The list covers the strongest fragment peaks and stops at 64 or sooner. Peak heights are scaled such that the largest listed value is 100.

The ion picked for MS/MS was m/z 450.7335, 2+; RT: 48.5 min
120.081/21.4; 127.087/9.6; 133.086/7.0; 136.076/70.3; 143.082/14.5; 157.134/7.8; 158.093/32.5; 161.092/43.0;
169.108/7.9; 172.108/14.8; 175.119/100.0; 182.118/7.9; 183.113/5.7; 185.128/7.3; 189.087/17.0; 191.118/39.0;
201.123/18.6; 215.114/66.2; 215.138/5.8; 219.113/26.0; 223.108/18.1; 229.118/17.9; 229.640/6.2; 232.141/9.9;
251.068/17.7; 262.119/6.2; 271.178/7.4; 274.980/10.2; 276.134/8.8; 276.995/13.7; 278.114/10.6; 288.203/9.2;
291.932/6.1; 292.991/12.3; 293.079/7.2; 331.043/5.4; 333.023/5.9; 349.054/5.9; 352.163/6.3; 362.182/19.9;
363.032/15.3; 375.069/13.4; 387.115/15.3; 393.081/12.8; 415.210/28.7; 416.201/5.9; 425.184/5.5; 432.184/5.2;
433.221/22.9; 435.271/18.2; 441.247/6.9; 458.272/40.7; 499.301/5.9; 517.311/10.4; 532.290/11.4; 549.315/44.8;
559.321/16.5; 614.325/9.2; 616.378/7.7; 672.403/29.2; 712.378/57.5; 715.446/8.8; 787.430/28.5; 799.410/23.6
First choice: TSYNFLR, very strong
Calculated monoisotopic mass: 899.4501 Da; Error: +2.6 ppm; Explained intensity: 39%; Neutral mass: 899.452 Da; Residues the ladder does not order: none
Fragment annotation:
* 120.08 = F immonium
* 136.08 = Y immonium
* 158.09 = y1-NH3
* 161.09 = a2
* 175.12 = y1
* 189.09 = b2
* 271.18 = y2-NH3
* 288.20 = y2
* 425.18 = internal-YNF
* 435.27 = y3
* 532.29 = y4-NH3
* 549.32 = y4
* 712.38 = y5
* 799.41 = y6

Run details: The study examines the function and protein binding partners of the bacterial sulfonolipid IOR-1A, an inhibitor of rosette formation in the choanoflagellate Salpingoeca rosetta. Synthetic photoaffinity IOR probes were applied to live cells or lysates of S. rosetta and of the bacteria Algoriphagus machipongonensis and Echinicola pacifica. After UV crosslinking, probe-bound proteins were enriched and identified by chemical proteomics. Cleaved with trypsin.